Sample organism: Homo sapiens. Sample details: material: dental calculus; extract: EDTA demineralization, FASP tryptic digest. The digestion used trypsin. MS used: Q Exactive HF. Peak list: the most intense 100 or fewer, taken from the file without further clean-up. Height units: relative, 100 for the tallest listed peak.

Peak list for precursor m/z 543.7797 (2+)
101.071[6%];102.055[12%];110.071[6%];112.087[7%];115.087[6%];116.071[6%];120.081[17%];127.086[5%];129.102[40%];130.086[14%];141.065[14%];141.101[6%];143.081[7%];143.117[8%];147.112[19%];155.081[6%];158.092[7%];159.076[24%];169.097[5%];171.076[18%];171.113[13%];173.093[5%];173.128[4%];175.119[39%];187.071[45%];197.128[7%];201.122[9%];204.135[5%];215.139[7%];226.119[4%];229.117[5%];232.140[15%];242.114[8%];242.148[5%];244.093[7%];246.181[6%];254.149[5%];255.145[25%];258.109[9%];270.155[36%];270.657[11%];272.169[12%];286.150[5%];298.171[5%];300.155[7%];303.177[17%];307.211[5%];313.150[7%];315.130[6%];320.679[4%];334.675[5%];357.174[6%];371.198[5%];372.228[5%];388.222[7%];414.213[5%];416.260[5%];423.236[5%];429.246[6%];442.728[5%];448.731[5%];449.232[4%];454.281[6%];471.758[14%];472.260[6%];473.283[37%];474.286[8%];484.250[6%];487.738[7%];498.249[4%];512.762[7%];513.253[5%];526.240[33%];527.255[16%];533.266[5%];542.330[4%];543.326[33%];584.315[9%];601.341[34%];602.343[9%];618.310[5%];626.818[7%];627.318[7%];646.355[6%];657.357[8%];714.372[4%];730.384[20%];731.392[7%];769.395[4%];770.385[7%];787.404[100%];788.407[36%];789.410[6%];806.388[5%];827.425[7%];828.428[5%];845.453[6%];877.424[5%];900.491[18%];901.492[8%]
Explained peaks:
y(1)	175.12
y(2)	232.14
y(3)	303.18
y(4)	416.26
y(5)	473.28
y(6)	601.34
y(7)	730.38
y(8)	787.40
y(9)	900.49
b(2)	187.07
b(3)	300.16
b(4)	357.17
y(1)-NH3	158.09
y(3)-NH3	286.15
y(6)-NH3	584.32
y(8)-H2O	769.40
y(8)-NH3	770.39
a(2)	159.08
int GLA	242.15
int GEQ	315.13
immonium Q	101.07
immonium E	102.06
immonium R-NH3	112.09
y(5) M+1	474.29
y(6) M+1	602.34
y(7) M+1	731.39
y(8) M+1	788.41
y(8) M+2	789.41
y(9) M+1	901.49
ID: GEIGEQGLAGR, probability 99%
Modified residues: none | Elemental formula: C44H75N15O17 | Theoretical neutral mass: 1085.5465 Da | Precursor mass error: -1.6 ppm | Explained intensity: 44% | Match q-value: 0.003 | Species: Homo sapiens | Observed mass: 1085.545 Da | Stretches of unproven order: G1-E2